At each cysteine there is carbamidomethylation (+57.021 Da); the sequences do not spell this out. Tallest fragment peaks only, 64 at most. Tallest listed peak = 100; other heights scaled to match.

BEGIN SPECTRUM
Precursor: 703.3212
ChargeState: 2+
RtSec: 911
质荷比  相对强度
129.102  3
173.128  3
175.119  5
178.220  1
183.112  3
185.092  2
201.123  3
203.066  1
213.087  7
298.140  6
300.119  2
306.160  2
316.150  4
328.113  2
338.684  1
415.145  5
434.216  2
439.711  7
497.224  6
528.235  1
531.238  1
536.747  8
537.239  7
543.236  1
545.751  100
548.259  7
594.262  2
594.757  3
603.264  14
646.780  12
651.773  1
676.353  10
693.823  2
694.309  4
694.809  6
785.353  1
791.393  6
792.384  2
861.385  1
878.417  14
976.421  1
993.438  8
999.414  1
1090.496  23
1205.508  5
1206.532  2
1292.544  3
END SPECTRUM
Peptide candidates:
  LSDPDSDKNQMR (very high)
PTMs: none; Formula: C55H92N18O23S; Theoretical neutral mass: 1404.6303 Da; Bond coverage: 11 of 11
Annotated peaks:
* 175.119 = y1 +R
* 306.160 = y2 +M
* 434.216 = y3 +Q
* 548.259 = y4 +N
* 676.353 = y5 +K
* 791.393 = y6 +D
* 878.417 = y7 +S
* 439.711 = y7^2
* 993.438 = y8 +D
* 497.224 = y8^2
* 1090.496 = y9 +P
* 545.751 = y9^2
* 1205.508 = y10 +D
* 603.264 = y10^2
* 1292.544 = y11 +S
* 646.780 = y11^2
* 201.123 = b2 +LS
* 316.150 = b3 +D
* 528.235 = b5 +PD
* 531.238 = y4-NH3
* 861.385 = y7-NH3
* 976.421 = y8-NH3
* 536.747 = y9-H2O^2
* 537.239 = y9-NH3^2
* 594.262 = y10-H2O^2
* 594.757 = y10-NH3^2
* 183.112 = b2-H2O
* 298.140 = b3-H2O
* 173.128 = a2
* 694.309 = prec-H2O^2
* 694.809 = prec-NH3^2
* 185.092 = int(DP-CO)
* 203.066 = int(SD)
* 213.087 = int(DP)
* 300.119 = int(SDP)
* 328.113 = int(DPD)
* 415.145 = int(SDPD)

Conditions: Fragment ions were generated by HCD. Material: synthetic peptides.